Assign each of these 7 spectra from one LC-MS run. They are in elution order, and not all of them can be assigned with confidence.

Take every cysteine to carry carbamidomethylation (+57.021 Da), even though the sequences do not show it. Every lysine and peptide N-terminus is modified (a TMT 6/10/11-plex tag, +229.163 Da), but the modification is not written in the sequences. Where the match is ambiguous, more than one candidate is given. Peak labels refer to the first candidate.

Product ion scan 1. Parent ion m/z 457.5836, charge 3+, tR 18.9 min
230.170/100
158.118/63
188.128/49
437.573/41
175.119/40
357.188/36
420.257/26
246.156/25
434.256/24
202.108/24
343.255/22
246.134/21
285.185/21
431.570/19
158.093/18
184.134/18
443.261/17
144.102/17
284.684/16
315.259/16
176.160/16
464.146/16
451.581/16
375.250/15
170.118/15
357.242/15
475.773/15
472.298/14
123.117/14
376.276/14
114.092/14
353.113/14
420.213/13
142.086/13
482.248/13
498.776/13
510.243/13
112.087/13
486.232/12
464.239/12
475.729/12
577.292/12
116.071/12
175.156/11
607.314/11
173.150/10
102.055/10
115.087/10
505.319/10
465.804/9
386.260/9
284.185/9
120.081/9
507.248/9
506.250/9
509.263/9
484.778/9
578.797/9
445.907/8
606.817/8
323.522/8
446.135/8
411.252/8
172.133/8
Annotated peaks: 175.119 y1; 246.156 y2; 343.255 b1; 472.298 b2; 498.776 b4++; 158.093 y1-NH3; 357.188 y3-H2O; 315.259 a1; 451.581 precursor-H2O+++; 102.055 imm E; 112.087 imm R-NH3; 230.170 tag ion
Likeliest peptide: LEKEEAR, carrying a calcium ion in place of two protons (+37.947 Da) at an undetermined site (highly likely)
Source protein: cAMP-dependent protein kinase type I-alpha regulatory subunit (Prkar1a, Q9DBC7)
Observed mass: 1369.729 Da

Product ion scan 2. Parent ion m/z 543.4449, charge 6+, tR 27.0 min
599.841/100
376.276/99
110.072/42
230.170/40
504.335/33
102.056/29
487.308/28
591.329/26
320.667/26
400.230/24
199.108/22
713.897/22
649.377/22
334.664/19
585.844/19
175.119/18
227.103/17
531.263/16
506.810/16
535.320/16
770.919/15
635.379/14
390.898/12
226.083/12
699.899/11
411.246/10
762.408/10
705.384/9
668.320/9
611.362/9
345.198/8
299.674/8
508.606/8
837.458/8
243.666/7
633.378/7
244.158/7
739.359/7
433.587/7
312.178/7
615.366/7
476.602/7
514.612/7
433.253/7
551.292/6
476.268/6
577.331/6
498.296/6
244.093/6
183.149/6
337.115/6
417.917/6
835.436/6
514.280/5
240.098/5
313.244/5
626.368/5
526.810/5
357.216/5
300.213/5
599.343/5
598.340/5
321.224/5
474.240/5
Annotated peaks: 175.119 y1; 312.178 y2; 411.246 y3; 611.362 y5; 837.458 y7; 345.198 b1; 474.240 b2; 531.263 b3; 668.320 b4; 334.664 b4++; 739.359 b5; 102.056 imm E; 110.072 imm H; 230.170 tag ion
Likeliest peptide: DEGHAPEPIVHREEEHVPEPESIVHR picked at isotope +2 (highly likely)
Chemical formula: C138[13C]4H218N41[15N]O46
Source protein: Cardiomyopathy-associated protein 5 (Cmya5, E9QLJ0)
Observed mass: 3254.626 Da (M+2 peak)

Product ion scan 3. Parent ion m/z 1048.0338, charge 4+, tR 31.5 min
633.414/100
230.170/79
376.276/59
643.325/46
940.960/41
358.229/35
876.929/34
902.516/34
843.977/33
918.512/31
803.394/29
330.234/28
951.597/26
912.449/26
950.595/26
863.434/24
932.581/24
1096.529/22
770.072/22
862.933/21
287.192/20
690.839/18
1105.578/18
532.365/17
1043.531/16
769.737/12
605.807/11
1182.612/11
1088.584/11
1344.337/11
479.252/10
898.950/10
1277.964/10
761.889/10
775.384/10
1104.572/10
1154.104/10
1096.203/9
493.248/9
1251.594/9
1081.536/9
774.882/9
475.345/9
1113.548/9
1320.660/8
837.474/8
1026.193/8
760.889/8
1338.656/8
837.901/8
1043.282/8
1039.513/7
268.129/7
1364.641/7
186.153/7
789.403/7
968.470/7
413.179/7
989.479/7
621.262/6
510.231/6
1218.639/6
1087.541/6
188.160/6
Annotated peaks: 376.276 y1; 475.345 y2; 532.365 y3; 633.414 y4; 918.512 y7; 1104.572 y9; 843.977 y13++; 1026.193 y29+++; 1277.964 y37+++; 287.192 b1; 358.229 b2; 643.325 b5; 493.248 b8++; 1113.548 b10; 605.807 b11++; 690.839 b13++; 774.882 b15++; 803.394 b16++; 876.929 b17++; 912.449 b18++; 940.960 b19++; 989.479 b20++; 1364.641 b29++; 1087.541 y9-NH3; 968.470 b8-NH3; 1096.529 b10-NH3; 330.234 a2; 1043.531 precursor-H2O++++; 268.129 int. GPP[+15.9949]; 230.170 tag ion; 775.384 b15++ 13C
Likeliest peptide: GAP[+15.9949]GDRGEAGPP[+15.9949]GPAGFAGPPGADGQPGAKGEP[+15.9949]GDTGVK (about even); alternatively GAP[+15.9949]GDRGEAGPP[+15.9949]GPAGFAGPPGADGQP[+15.9949]GAKGEPGDTGVK (less likely)
Observed mass: 4188.106 Da

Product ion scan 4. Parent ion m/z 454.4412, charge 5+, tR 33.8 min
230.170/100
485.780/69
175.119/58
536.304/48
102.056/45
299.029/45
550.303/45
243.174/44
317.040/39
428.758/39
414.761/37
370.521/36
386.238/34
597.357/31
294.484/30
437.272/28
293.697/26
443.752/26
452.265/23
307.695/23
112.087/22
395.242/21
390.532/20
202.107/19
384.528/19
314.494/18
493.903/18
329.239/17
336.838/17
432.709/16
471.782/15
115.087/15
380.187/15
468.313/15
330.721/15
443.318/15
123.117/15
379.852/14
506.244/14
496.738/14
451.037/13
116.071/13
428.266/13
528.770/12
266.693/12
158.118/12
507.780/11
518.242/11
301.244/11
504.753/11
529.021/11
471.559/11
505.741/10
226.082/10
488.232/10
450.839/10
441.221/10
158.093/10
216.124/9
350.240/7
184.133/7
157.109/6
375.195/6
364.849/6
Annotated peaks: 175.119 y1; 266.693 y2++; 330.721 y3++; 395.242 y4++; 452.265 y5++; 390.532 y7+++; 471.559 y9+++; 329.239 b1; 243.174 b2++; 307.695 b3++; 428.758 b5++; 485.780 b6++; 550.303 b7++; 157.109 y1-H2O; 158.093 y1-NH3; 386.238 y4-H2O++; 443.752 y5-NH3++; 468.313 b2-NH3; 597.357 b3-NH3; 301.244 a1; 450.839 precursor-H2O^5; 451.037 precursor-NH3^5; 102.056 imm E; 112.087 imm R-NH3; 230.170 tag ion
Likeliest peptide: VRELENEVENEQKR, carrying a potassium ion in place of a proton (+37.956 Da) at an undetermined site (highly likely)
Source protein: Myosin-4 (Myh4, Q5SX39)
Observed mass: 2267.170 Da

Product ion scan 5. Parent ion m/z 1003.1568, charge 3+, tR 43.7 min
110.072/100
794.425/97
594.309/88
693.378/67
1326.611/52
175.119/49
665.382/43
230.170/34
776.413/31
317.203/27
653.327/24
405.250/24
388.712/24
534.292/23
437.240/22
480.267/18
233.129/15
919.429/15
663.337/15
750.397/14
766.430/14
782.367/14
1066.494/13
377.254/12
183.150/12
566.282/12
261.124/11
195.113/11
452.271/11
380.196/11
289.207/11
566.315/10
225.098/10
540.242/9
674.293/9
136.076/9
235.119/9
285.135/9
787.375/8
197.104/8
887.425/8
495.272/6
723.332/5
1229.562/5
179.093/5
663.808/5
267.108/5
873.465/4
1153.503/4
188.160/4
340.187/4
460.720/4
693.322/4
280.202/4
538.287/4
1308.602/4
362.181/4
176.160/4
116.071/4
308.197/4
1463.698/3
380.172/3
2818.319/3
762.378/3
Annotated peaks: 175.119 y1; 540.242 y4; 653.327 y5; 782.367 y6; 919.429 y7; 1066.494 y8; 1229.562 y9; 1326.611 y10; 663.808 y10++; 317.203 b1; 480.267 b2; 594.309 b3; 693.378 b4; 794.425 b5; 1308.602 y10-H2O; 723.332 y11-H2O++; 776.413 b5-H2O; 873.465 b6-H2O; 289.207 a1; 452.271 a2; 566.315 a3; 665.382 a4; 766.430 a5; 195.113 int. PP; 197.104 int. SH-CO; 225.098 int. SH; 233.129 int. PY-CO; 235.119 int. HP; 261.124 int. PY; 267.108 int. HE; 285.135 int. FH; 308.197 int. PPI; 340.187 int. PIE; 362.181 int. HEI-H2O; 380.196 int. HEI; 405.250 int. PPPI; 437.240 int. PPIE; 534.292 int. PPPIE; 566.282 int. PPIEE; 663.337 int. PPPIEE; 674.293 int. PYFHE; 693.322 int. PIEESH; 787.375 int. PYFHEI; 110.072 imm H; 136.076 imm Y; 230.170 tag ion
Likeliest peptide: SYNVTPPPIEESHPYFHEIYSDR picked at isotope +1 (almost certain)
Chemical formula: C135[13C]4H197N32[15N]O42
Source protein: Bisphosphoglycerate mutase (Bpgm, P15327)
Observed mass: 3006.449 Da (M+1 peak)

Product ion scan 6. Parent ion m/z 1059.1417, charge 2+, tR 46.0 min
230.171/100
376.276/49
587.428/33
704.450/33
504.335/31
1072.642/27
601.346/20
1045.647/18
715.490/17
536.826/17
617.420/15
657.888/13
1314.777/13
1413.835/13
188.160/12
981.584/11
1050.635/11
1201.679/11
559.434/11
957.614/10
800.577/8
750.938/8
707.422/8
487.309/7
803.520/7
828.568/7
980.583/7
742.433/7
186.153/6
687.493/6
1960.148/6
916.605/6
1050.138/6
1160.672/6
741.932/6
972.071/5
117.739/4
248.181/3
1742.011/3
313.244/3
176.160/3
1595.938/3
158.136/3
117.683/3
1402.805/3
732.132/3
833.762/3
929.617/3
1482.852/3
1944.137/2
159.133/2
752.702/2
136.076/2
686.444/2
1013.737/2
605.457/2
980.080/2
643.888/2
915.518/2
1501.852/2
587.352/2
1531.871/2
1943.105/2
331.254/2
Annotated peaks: 376.276 y1; 504.335 y2; 617.420 y3; 704.450 y4; 803.520 y5; 916.605 y6; 1045.647 y7; 1160.672 y8; 1402.805 y10; 587.428 b1; 715.490 b2; 828.568 b3; 957.614 b4; 1072.642 b5; 1201.679 b6; 601.346 b6++; 1314.777 b7; 657.888 b7++; 1413.835 b8; 707.422 b8++; 750.938 b9++; 1742.011 b11; 487.309 y2-NH3; 686.444 y4-H2O; 1482.852 b9-H2O; 741.932 b9-H2O++; 1595.938 b10-H2O; 559.434 a1; 687.493 a2; 800.577 a3; 929.617 a4; 1050.138 precursor-H2O++; 1050.635 precursor-NH3++; 230.171 tag ion; 742.433 b9-H2O++ 13C
Likeliest peptide: KQLEDELVSLQK (almost certain)
Chemical formula: C86[13C]12H168N19[15N]3O28
Source protein: Tropomyosin alpha-1 chain (Tpm1, P58771)
Observed mass: 2116.269 Da

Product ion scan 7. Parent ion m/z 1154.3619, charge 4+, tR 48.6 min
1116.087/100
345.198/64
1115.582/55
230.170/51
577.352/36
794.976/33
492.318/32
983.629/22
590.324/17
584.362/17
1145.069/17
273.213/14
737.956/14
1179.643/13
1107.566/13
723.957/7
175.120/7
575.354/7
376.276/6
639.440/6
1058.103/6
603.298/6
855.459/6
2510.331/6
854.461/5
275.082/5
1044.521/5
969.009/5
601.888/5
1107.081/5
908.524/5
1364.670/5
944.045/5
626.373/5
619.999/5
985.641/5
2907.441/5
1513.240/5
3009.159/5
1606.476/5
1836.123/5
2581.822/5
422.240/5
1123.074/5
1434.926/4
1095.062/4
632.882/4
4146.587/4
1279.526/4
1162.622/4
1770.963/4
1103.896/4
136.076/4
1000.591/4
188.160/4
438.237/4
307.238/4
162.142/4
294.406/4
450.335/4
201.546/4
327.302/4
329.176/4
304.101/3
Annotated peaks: 376.276 y1; 577.352 y4; 1179.643 y9; 590.324 y9++; 854.461 y13++; 345.198 b1; 626.373 b4; 983.629 b5; 492.318 b5++; 584.362 b7++; 632.882 b8++; 737.956 b10++; 794.976 b11++; 1162.622 y9-NH3; 575.354 b7-H2O++; 422.240 int. PPIN; 603.298 int. PPRHD; 639.440 int. PIAK; 230.170 tag ion
Likeliest peptide: DPIAKPSPPINPEAIDTTCNSVELTWQPPRHDGGSK picked at isotope +2 (more likely than not); alternatively DPIAKPSPPINPEAIDTTCN[+0.9840]SVELTWQPPRHDGGSK picked at isotope +1 (less likely)
Source protein: Titin (Ttn, A2ASS6)
Observed mass: 4613.418 Da (M+2 peak)

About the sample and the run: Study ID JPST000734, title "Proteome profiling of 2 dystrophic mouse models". Biological source: Mus musculus. Sample conditions: strain: C57BL/6 background; material: tibialis anterior muscle; health: mixed: healthy and Duchenne muscular dystrophy models; time: 16 weeks of age; multiplexed genotypes: wild type, mdx, mdx52 (3 mice each); fraction: IEF fraction 67. Cleavage enzyme: trypsin. MS/MS on Q Exactive, fragmentation by HCD.